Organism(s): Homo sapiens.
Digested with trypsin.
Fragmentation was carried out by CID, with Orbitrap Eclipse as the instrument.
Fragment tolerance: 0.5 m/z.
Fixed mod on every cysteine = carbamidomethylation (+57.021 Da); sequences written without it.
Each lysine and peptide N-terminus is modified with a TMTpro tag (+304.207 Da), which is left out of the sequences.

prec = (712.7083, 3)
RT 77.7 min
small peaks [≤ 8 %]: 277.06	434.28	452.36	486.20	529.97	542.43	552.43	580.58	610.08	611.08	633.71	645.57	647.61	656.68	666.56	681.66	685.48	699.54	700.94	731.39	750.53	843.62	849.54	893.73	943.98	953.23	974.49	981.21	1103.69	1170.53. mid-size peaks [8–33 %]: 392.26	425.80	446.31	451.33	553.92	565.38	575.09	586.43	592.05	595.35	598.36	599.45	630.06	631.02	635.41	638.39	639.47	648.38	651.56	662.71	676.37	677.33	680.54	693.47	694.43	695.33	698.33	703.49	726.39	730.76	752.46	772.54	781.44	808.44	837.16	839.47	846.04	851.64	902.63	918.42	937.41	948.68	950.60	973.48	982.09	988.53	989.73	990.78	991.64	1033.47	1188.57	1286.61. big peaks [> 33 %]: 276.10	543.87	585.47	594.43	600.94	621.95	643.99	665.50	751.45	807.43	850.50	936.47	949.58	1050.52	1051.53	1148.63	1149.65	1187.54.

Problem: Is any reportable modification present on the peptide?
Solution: Negative.

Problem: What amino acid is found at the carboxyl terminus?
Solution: Arginine, R.

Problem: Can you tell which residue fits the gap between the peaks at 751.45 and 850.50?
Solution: The residue mass of valine (V) is 99.07, which matches the gap of 99.05.

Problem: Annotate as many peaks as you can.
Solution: {"446.31": "y4", "676.37": "y6", "807.43": "y7", "936.47": "y8", "1050.52": "y9", "1187.54": "y10", "594.43": "y10^2+", "1286.61": "y11", "643.99": "y11^2+", "693.47": "y12^2+", "434.28": "b1", "638.39": "b3", "751.45": "b4", "850.50": "b5", "949.58": "b6", "543.87": "b7^2+", "600.94": "b8^2+", "665.50": "b9^2+", "730.76": "b10^2+", "781.44": "b11^2+", "846.04": "b12^2+", "902.63": "b13^2+", "953.23": "b14^2+", "918.42": "y8-18", "1033.47": "y9-17", "1170.53": "y10-17", "592.05": "b8-18^2+", "772.54": "b11-18^2+", "837.16": "b12-18^2+", "943.98": "b14-18^2+", "639.47": "b3 iso1", "677.33": "y6 iso1", "752.46": "b4 iso1", "808.44": "y7 iso1", "851.64": "b5 iso1", "937.41": "y8 iso1", "950.60": "b6 iso1", "1051.53": "y9 iso1", "1188.57": "y10 iso1"}

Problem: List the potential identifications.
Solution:
  EFGIVVHNEMTELTGR, probability 0.99